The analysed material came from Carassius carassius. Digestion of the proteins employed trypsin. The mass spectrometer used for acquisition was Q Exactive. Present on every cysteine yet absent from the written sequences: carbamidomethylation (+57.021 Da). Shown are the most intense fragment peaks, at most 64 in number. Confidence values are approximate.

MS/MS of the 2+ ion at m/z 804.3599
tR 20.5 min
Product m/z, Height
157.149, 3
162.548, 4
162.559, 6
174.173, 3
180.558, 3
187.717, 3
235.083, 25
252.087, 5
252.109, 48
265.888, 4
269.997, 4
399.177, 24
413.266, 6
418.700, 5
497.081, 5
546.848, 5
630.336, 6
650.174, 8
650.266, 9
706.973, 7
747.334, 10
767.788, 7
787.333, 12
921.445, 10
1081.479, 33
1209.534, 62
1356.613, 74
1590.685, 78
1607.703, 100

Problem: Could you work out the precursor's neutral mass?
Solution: 1606.705 Da, which is the difference m/z − 1.00728 multiplied by 2.

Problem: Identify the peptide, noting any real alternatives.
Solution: NHFQCQYNNNIR
Match probability: 99%

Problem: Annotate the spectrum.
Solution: b2-NH3 at 235.083; b2 at 252.109; b3 at 399.177; y5 at 630.336; y11++ at 747.334; y7 at 921.445; y8 at 1081.479; y9 at 1209.534; y10 at 1356.613; precursor at 1607.703

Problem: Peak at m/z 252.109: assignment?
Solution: Identity of m/z 252.109: b2 - the first 2 residues (NH), charge 1+.